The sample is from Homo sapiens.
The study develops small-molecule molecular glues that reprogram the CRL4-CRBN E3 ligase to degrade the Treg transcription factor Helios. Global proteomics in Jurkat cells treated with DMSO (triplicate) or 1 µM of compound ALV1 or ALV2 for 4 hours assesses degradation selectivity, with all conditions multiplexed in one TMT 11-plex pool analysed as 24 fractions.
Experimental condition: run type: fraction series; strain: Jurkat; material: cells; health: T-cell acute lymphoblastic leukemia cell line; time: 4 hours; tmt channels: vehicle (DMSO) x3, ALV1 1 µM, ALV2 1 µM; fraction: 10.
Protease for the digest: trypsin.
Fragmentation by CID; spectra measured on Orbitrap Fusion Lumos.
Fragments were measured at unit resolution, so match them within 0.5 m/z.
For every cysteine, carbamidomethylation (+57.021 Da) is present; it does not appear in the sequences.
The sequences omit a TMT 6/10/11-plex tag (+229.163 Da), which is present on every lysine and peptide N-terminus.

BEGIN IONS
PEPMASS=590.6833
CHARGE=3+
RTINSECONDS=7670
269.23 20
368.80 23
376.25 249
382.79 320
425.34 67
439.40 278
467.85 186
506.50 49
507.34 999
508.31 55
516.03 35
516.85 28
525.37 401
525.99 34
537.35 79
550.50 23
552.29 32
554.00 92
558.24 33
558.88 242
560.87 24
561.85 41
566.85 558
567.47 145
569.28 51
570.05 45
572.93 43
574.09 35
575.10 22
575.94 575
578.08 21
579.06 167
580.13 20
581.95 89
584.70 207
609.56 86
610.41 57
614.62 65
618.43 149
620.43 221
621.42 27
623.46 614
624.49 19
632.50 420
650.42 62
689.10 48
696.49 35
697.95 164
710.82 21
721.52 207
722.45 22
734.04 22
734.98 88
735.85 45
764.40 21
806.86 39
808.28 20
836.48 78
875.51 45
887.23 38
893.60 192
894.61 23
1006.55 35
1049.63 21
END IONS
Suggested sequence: GLHLNLGDTIMK
Reliability: 0.99
Calculated monoisotopic mass: 1769.0275 Da
Precursor mass error: +0.3 ppm
Bond coverage: 9 of 11
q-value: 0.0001
Observed mass: 1769.028 Da
Peak assignments:
| m/z | ion |
|---|---|
| 269.23 | b3 2+ |
| 376.25 | y1 |
| 382.79 | b5 2+ |
| 439.40 | b6 2+ |
| 467.85 | b7 2+ |
| 507.34 | y2 |
| 508.31 | y2 isotope |
| 525.37 | b8 2+ |
| 537.35 | b3 |
| 560.87 | y8 2+ |
| 566.85 | b9-H2O 2+ |
| 575.94 | b9 2+ |
| 584.70 | precursor-H2O 3+ |
| 620.43 | y3 |
| 621.42 | y3 isotope |
| 623.46 | b10-H2O 2+ |
| 632.50 | b10 2+ |
| 650.42 | b4 |
| 697.95 | b11 2+ |
| 721.52 | y4 |
| 722.45 | y4 isotope |
| 764.40 | b5 |
| 836.48 | y5 |
| 875.51 | y6-H2O |
| 893.60 | y6 |
| 894.61 | y6 isotope |
| 1006.55 | y7 |
| 1049.63 | b8 |